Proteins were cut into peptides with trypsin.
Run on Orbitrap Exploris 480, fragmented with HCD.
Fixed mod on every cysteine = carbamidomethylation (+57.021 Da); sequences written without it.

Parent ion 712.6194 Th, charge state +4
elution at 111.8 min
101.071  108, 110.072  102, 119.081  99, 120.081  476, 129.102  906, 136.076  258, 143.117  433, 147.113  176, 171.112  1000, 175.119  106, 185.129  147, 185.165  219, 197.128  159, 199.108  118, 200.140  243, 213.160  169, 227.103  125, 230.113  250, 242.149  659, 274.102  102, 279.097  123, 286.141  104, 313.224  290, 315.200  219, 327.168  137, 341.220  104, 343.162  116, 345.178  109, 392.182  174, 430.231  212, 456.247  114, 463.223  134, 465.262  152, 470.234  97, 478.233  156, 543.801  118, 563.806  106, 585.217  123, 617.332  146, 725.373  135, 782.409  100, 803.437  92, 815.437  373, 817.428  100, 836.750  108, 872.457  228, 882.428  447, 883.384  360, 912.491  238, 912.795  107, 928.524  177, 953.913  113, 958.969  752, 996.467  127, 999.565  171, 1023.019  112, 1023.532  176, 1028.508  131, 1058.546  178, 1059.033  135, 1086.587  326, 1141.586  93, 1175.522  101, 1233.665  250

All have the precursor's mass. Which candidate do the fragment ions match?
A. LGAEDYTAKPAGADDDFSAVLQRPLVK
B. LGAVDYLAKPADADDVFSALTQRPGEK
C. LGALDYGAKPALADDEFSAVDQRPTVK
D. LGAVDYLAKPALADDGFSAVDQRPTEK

B
b and y ion matches: 3 for A, 18 for B, 3 for C and 9 for D.

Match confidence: 99%
Interpreted peaks:
Imm-Q 101.071
Imm-F 120.081
y1-H2O 129.102
Imm-Y 136.076
a2 143.117
y1 147.113
b2 171.112
int. LA 185.129
int. AK 200.140
int. TQ 230.113
b3 242.149
int. DY 279.097
int. AVD 286.141
a4 313.224
b4 341.220
int. GAVD 343.162
int. DYL 392.182
y4 430.231
b5 456.247
int. DYLA 463.223
y10^2+ 543.801
int. PADADD 585.217
y11^2+ 617.332
b8 803.437
y7 815.437
y15^2+ 817.428
y8 928.524
y18^2+ 958.969
y9 999.565
y19^2+ 1023.019
y20^2+ 1058.546
b21-NH3^2+ 1059.033
y10 1086.587
y11 1233.665